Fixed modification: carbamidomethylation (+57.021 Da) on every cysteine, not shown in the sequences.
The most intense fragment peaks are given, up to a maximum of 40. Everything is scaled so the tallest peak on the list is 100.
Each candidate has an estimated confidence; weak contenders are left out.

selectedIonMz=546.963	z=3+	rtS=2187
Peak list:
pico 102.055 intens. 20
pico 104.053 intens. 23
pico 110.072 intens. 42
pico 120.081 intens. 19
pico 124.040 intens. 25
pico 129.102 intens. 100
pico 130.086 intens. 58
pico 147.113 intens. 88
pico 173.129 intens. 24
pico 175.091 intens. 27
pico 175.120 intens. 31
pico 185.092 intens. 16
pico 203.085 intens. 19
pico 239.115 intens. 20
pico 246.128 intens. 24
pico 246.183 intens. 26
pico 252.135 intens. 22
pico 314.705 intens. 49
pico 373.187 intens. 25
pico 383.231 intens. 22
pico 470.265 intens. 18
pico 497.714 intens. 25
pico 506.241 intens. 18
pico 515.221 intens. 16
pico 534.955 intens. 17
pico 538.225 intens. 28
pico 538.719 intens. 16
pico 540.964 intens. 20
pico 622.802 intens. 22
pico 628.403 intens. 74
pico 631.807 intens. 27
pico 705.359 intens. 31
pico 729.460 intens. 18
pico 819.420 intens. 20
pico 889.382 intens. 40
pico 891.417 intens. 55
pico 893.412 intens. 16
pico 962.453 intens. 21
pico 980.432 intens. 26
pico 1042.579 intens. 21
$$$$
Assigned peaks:
| m/z | ion |
|---|---|
| 147.11 | y1 +K |
| 246.18 | y2 +V |
| 628.40 | y6 |
| 314.71 | y6^2+ |
| 1042.58 | y10 |
| 470.27 | y13^3+ +HTK |
| 506.24 | b9^2+ |
| 129.10 | y1-H2O |
| 130.09 | y1-NH3 |
| 631.81 | b12-H2O^2+ |
| 102.06 | a1 |
| 540.96 | precursor-H2O^3+ |
| 383.23 | PATI internal |
| 110.07 | H immonium |
Candidate peptides:
1) ETHTKPSETPATIVK (90%)
Formula: C71H119N19O25 | Backbone bonds with an ion: 5 of 14 | Observed mass: 1637.867 Da

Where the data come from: The peptides come from proteins digested with trypsin. The technique used to fragment the peptides was HCD.